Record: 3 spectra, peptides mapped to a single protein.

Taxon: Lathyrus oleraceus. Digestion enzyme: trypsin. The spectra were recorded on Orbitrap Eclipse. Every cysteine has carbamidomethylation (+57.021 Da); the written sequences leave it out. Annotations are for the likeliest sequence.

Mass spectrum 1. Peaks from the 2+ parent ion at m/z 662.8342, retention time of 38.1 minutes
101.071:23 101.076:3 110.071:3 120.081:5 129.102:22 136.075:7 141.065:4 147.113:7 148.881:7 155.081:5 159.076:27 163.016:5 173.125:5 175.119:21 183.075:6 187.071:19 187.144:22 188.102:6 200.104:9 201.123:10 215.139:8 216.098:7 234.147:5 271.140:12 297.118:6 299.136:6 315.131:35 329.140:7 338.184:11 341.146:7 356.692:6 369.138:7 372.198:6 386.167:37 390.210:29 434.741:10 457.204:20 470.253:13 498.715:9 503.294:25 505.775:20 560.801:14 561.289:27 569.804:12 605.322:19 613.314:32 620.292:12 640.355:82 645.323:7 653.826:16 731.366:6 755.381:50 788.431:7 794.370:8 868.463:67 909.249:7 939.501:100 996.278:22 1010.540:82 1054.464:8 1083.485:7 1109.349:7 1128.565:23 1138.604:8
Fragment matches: {"101.071": "immonium Q", "110.071": "immonium H", "159.076": "a2", "175.119": "y1", "187.071": "b2", "188.102": "internal SQ-CO", "200.104": "internal AQ", "201.123": "internal LS", "216.098": "internal SQ", "271.140": "internal AQA", "297.118": "b3-H2O", "315.131": "b3", "338.184": "internal HLS", "369.138": "b4-NH3", "372.198": "y3-H2O", "386.167": "b4", "390.210": "y3", "434.741": "y7++", "457.204": "b5", "470.253": "y8++", "503.294": "y4", "505.775": "y9++", "560.801": "y10-H2O++", "561.289": "y10-NH3++", "569.804": "y10++", "605.322": "y11++", "640.355": "y5", "653.826": "prec-H2O++", "755.381": "y6", "868.463": "y7", "939.501": "y8", "1010.540": "y9", "1138.604": "y10"}
Rank 1: DAQAALDHLSQR
How sure: near certain

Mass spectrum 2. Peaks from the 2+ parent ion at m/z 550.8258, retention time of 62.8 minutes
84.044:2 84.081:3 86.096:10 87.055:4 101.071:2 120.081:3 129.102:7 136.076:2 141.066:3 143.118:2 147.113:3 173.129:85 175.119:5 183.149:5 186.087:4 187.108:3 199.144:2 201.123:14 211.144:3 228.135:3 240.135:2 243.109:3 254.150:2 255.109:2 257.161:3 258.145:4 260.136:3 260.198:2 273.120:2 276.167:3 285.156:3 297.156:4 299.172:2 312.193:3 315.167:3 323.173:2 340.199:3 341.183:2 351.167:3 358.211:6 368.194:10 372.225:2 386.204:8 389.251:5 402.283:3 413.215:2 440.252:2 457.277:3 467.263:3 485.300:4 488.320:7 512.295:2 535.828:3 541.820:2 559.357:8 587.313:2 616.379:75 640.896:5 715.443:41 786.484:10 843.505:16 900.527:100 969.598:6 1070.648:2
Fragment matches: {"86.096": "immonium L/I", "173.129": "a2", "175.119": "y1", "186.087": "internal GGA", "201.123": "b2", "228.135": "internal LGG", "240.135": "b3-H2O", "258.145": "b3", "276.167": "y2", "285.156": "internal GGAV", "297.156": "b4-H2O", "299.172": "internal LGGA", "315.167": "b4", "358.211": "a5", "368.194": "b5-H2O", "372.225": "y3-NH3", "386.204": "b5", "389.251": "y3", "467.263": "b6-H2O", "488.320": "y4", "541.820": "prec-H2O++", "559.357": "y5", "616.379": "y6", "715.443": "y7", "786.484": "y8", "843.505": "y9", "900.527": "y10"}
Rank 1: SLGGAVGAVLTR
How sure: near certain

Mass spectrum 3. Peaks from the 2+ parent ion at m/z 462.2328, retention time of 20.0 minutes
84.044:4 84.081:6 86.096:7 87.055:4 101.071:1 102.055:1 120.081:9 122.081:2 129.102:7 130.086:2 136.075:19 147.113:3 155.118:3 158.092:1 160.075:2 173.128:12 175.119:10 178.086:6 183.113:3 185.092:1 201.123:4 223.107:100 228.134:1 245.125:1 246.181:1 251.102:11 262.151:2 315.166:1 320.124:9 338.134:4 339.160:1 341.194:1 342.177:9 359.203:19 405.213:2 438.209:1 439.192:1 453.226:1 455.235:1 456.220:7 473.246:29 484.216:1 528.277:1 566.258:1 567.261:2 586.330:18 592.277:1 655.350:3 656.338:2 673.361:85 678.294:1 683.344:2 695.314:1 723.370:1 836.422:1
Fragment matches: {"86.096": "immonium L/I", "87.055": "immonium N", "136.075": "immonium Y", "158.092": "y1-NH3", "173.128": "internal SI-CO", "175.119": "y1", "183.113": "internal SI-H2O", "185.092": "internal PS", "201.123": "internal SI", "223.107": "a2", "228.134": "internal IN", "245.125": "y2-NH3", "251.102": "b2", "262.151": "y2", "315.166": "internal SIN", "320.124": "b3-H2O", "338.134": "b3", "341.194": "y3-H2O", "342.177": "y3-NH3", "359.203": "y3", "453.226": "prec-H2O++", "455.235": "y4-H2O", "456.220": "y4-NH3", "473.246": "y4", "586.330": "y5", "655.350": "y6-H2O", "656.338": "y6-NH3", "673.361": "y6", "836.422": "y7"}
Rank 1: SYSINPSR
How sure: near certain

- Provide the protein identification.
  Alpha/beta hydrolase domain-containing protein wav2 (KIW84_040619, A0A9D4XAI6, Pisum sativum).

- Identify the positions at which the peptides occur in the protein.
  SYSINPSR (42-49), DAQAALDHLSQR (134-145), SLGGAVGAVLTR (159-170).

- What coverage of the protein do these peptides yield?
  They account for 32 of the protein's 319 residues (10%).